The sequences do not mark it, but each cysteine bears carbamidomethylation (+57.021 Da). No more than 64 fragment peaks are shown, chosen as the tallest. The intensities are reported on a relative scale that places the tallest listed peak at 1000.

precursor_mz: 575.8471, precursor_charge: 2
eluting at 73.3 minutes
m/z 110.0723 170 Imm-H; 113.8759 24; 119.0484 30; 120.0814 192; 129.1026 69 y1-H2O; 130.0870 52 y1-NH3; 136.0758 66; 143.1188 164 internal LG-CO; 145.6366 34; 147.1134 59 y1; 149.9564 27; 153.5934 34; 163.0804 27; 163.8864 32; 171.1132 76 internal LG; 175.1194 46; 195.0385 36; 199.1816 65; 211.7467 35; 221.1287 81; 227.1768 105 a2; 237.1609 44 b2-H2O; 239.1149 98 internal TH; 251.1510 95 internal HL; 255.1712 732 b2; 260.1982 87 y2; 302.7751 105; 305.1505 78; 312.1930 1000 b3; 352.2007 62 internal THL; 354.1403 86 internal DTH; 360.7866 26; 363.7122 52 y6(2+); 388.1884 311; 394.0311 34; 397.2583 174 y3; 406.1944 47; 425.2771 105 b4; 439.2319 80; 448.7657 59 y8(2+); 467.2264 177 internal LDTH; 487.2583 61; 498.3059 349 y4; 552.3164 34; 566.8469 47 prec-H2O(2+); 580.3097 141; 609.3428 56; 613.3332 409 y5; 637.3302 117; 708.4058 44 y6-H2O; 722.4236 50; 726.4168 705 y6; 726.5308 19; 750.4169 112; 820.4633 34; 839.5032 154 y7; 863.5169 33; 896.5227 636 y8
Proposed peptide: [+27.9949]-ILGLLDTHLK (0.85)
Formula: C53H91N13O15
Mass error: +3.4 ppm
Matched intensity: 74%
Bonds covered: 8 of 9
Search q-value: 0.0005
Measured neutral mass: 1149.680 Da
Residues whose order the peaks leave open: I1-L2

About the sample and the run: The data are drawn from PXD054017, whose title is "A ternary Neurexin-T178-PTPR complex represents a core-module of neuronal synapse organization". Species listed for the study: Mus musculus and Rattus norvegicus. Protease for the digest: trypsin. Acquired with HCD fragmentation.